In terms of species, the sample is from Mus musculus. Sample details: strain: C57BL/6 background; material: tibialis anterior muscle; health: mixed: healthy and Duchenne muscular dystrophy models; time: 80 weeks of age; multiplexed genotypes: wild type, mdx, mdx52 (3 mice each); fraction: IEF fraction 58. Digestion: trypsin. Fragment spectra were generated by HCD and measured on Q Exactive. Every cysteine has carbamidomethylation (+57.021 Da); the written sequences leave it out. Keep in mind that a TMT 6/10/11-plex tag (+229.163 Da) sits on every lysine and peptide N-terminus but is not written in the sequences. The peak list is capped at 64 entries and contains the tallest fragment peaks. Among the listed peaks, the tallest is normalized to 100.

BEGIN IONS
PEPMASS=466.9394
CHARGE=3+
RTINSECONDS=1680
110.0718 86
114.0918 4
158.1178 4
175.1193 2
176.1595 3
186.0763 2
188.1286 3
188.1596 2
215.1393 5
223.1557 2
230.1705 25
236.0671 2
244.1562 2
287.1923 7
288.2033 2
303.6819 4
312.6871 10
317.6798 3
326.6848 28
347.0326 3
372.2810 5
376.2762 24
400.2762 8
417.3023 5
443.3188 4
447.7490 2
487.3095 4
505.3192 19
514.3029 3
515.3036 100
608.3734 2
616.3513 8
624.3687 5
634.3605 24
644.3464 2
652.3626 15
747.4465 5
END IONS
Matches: {"GLDHLEEK": 0.99}
Modifications: only the fixed ones
Monoisotopic mass: 1397.7920 Da
Cleavages seen: 7 of 7
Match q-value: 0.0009
Residues whose order the peaks leave open: none
Fragment matches:
| m/z | ion |
|---|---|
| 376.2762 | y1 |
| 505.3192 | y2 |
| 634.3605 | y3 |
| 747.4465 | y4 |
| 287.1923 | b1 |
| 400.2762 | b2 |
| 515.3036 | b3 |
| 652.3626 | b4 |
| 326.6848 | b4++ |
| 447.7490 | b6++ |
| 244.1562 | y2-H2O++ |
| 616.3513 | y3-H2O |
| 372.2810 | a2 |
| 487.3095 | a3 |
| 624.3687 | a4 |
| 110.0718 | H immonium |
| 230.1705 | whole tag |